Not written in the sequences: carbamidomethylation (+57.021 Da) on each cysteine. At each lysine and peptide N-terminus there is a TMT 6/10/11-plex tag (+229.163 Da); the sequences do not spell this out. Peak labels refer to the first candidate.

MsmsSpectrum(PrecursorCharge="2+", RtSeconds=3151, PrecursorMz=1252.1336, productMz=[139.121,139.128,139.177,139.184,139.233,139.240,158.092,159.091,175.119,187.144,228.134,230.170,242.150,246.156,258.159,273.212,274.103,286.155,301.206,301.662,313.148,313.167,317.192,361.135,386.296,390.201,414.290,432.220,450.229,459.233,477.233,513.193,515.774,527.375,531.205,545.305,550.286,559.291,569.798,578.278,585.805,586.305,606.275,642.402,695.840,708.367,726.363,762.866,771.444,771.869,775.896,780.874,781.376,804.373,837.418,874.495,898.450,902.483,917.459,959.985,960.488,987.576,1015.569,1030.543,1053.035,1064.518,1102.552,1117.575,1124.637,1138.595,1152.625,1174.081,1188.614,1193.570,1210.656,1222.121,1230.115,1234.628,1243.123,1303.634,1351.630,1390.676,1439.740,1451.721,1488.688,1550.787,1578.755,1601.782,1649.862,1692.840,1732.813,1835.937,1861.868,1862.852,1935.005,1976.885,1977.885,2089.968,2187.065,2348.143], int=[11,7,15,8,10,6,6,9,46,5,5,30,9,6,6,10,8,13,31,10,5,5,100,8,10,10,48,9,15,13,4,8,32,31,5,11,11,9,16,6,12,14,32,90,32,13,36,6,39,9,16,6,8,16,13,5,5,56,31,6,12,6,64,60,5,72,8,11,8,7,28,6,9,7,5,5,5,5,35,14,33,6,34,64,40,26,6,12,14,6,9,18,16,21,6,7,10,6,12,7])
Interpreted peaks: 175.119 y1 +R | 246.156 y2 +A | 317.192 y3 +A | 432.220 y4 +D | 545.305 y5 +L | 708.367 y6 +Y | 1064.518 y9 +PCV | 1193.570 y10 +E | 1351.630 y12 +TG | 1488.688 y13 +H | 1601.782 y14 +L | 1732.813 y15 +M | 1861.868 y16 +E | 1976.885 y17 +D | 2089.968 y18 +L | 301.206 b1 +A | 414.290 b2 +I | 527.375 b3 +L | 642.402 b4 +D | 771.444 b5 +E | 902.483 b6 +M | 1015.569 b7 +L | 1152.625 b8 +H | 1439.740 b11 +TGE | 898.450 b14²⁺ +PCV | 2187.065 b17 +YLD | 158.092 y1-NH3 | 273.212 a1 | 386.296 a2 | 874.495 a6 | 987.576 a7 | 1124.637 a8 | 1243.123 parent-H2O²⁺ | 230.170 cleaved tag | 1977.885 y17 M+1
Assignment: AILDEMLHTGEPCVYLDAAR (confidence 99%)
PTMs: only the fixed ones
Formula: C106[13C]4H176N27[15N]O34S2
Mass error: +3.1 ppm
Matched intensity: 53%
Backbone bonds with an ion: 16 of 19
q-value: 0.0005
From protein: L-aspartate oxidase (nadB, A0ABX6NBU5)
Location: 303-322

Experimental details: Sample from Oceanidesulfovibrio marinus. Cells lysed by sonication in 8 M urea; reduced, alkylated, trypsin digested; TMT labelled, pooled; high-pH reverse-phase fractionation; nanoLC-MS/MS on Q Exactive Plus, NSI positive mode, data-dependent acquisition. The sample: run type: fraction series; strain: CS1; material: cells. Proteolytic enzyme: trypsin. Acquisition details: instrument Q Exactive Plus, fragmentation HCD.